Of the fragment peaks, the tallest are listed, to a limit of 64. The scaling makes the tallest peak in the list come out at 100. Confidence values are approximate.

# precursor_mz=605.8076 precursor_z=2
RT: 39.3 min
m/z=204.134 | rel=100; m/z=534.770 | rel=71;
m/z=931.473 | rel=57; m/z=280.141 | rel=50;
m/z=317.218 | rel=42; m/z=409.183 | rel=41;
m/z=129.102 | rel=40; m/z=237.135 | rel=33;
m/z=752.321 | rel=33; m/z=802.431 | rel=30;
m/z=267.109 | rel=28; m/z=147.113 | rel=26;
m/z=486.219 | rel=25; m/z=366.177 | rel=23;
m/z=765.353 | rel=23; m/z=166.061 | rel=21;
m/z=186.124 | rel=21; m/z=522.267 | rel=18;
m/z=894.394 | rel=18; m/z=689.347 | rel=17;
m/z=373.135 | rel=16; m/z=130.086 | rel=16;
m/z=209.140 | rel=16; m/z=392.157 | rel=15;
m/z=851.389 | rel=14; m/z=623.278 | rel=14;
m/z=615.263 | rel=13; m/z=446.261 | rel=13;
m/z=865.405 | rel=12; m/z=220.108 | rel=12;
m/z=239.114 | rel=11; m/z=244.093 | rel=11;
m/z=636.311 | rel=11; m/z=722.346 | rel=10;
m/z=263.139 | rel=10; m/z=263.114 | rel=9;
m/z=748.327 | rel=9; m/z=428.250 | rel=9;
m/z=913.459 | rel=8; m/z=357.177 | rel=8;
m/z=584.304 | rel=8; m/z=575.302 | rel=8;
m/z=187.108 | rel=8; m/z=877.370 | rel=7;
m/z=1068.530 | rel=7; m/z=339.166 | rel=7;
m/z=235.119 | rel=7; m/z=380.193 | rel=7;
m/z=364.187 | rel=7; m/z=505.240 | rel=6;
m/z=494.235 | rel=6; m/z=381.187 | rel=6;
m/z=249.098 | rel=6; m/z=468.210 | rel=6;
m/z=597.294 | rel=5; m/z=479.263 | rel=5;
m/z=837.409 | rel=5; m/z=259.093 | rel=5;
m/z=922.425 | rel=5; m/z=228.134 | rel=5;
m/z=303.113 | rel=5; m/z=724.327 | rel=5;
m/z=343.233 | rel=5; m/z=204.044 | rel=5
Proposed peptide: (carb)-VHELNEEIGK
Chance of being right: 99%
Modifications: carbamylation on the N-terminus
Formula: C51H83N15O19
Bonds covered: 9 of 9
Order not shown by the fragments: none
Explained peaks: y1 = 147.113 | y2 = 204.134 | y3 = 317.218 | y4 = 446.261 | y5 = 575.302 | y6 = 689.347 | y7 = 802.431 | y8 = 931.473 | y9 = 1068.530 | y9 2+ = 534.770 | b2 = 280.141 | b3 = 409.183 | b4 = 522.267 | b5 = 636.311 | b6 = 765.353 | b7 = 894.394 | y1-H2O = 129.102 | y1-NH3 = 130.086 | y2-H2O = 186.124 | y2-NH3 = 187.108 | y4-H2O = 428.250 | y8-H2O = 913.459 | b6-NH3 = 748.327 | b7-NH3 = 877.370 | a3 = 381.187 | precursor-NH3 2+ = 597.294 | int LN = 228.134 | int HE-CO = 239.114 | int NE = 244.093 | int HE-H2O = 249.098 | int EE = 259.093 | int HE = 267.109 | int ELN-H2O = 339.166 | int ELN = 357.177 | int NEE = 373.135 | int HEL = 380.193 | int ELNE = 486.219 | int HELN = 494.235

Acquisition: The sample comes from Homo sapiens. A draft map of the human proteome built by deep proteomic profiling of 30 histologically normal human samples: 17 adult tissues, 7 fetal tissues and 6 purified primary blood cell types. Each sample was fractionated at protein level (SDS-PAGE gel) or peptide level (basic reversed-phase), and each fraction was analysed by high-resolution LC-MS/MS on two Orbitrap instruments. Proteins were subjected to digestion with trypsin. MS/MS fragmentation: HCD.